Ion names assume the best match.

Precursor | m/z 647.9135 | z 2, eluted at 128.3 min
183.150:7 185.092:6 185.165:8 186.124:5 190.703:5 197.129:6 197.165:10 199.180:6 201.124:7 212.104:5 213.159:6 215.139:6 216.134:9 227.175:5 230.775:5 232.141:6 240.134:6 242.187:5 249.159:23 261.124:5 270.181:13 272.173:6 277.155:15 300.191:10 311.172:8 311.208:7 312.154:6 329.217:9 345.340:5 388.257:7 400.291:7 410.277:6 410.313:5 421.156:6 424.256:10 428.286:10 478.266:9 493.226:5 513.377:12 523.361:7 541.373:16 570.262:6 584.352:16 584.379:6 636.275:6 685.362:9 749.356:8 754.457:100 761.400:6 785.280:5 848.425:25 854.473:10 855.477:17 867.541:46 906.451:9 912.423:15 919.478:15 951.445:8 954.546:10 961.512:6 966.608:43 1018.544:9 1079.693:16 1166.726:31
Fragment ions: y2 +GR (232.141), y7 (754.457), y8 +L (867.541), y9 +V (966.608), y10 +I (1079.693), y11 +S (1166.726), b2 +KS (216.134), b3 +I (329.217), b4 +V (428.286), b5 +L (541.373), b3-H2O (311.208), b4-H2O (410.277), b5-H2O (523.361), a4 (400.291), a5 (513.377), IV-CO internal (185.165), SI internal (201.124), PN internal (212.104), IV internal (213.159), LVG internal (270.181), SIV internal (300.191), PNV internal (311.172), VLPN internal (424.256)
Proposed sequence: KSIVLPNVLVGR (confident, 99%)
Calculated mass: 1293.8133 Da; Mass error: -0.6 ppm; Species: Chlorobaculum tepidum; Measured neutral mass: 1293.812 Da; Order not shown by the fragments: P6-V10, G11-R12

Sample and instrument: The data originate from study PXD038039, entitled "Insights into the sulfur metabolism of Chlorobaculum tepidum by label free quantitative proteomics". Organism of origin: Chlorobaculum tepidum TLS. Sample conditions: material: whole cell lysate; time: 40 hours post incubation. Enzymatic digestion was performed using trypsin. Ion dissociation was performed by HCD.